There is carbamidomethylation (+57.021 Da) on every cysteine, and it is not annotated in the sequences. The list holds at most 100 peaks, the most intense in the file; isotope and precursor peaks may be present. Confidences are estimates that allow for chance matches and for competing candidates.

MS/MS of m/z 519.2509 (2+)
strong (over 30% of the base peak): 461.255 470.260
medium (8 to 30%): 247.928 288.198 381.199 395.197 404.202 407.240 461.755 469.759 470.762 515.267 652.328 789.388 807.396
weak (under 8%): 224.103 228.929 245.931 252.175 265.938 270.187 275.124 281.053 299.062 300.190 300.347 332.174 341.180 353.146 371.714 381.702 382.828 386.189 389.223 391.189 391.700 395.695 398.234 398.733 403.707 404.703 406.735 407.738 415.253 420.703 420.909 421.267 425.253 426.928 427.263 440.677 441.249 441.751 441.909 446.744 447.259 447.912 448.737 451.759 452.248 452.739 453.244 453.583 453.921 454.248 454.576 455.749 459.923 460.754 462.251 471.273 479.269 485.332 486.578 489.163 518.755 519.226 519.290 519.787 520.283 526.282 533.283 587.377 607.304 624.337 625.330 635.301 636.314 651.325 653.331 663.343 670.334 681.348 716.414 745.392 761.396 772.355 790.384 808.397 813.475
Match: GS[Phospho]PER[Label:13C(6)]HHK[Label:2H(4)]
ID confidence: secure, 99%
Molecular formula: C33[13C]6H59[2H]4N16O15P
Theoretical neutral mass: 1036.4849 Da
Precursor mass error: +2.3 ppm
Explained intensity: 44%
Protein match: Phostensin (PPP1R18, Q6NYC8)
Position in protein: 529-536
Measured neutral mass: 1036.487 Da
Ions assigned: 288.198 (y2+), 425.253 (y3+), 587.377 (y4+), 716.414 (y5+), 813.475 (y6+), 407.240 (y6++), 270.187 (y2-H2O+), 398.234 (y6-H2O++), 224.103 (b3-H3PO4+), 353.146 (b4-H3PO4+), 515.267 (b5-H3PO4+), 652.328 (b6-H3PO4+), 789.388 (b7-H3PO4+), 395.197 (b7-H3PO4++), 470.260 (parent-H3PO4++), 275.124 (int. HH), 300.190 (int. R[Label:13C(6)]H), 389.223 (int. PER[Label:13C(6)]), 526.282 (int. PER[Label:13C(6)]H), 663.343 (int. PER[Label:13C(6)]HH), 395.695 (b7-H3PO4++ M+1), 398.733 (y6-H2O++ M+1), 407.738 (y6++ M+1), 470.762 (parent-H3PO4++ M+1), 653.331 (b6-H3PO4+ M+1)

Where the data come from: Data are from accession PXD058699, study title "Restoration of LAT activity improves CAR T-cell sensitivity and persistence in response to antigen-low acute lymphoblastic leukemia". Sampled organism(s): Homo sapiens. The sample: strain: Jurkat (CD22BBz CAR clone) co-incubated with NALM6; material: cells; time: 15 min co-incubation; extract: phosphopeptides (TiO2 and Fe-NTA enrichment); fraction: high pH fraction 11. The digestion used trypsin. MS2 spectra: HCD, acquired on Q Exactive HF-X.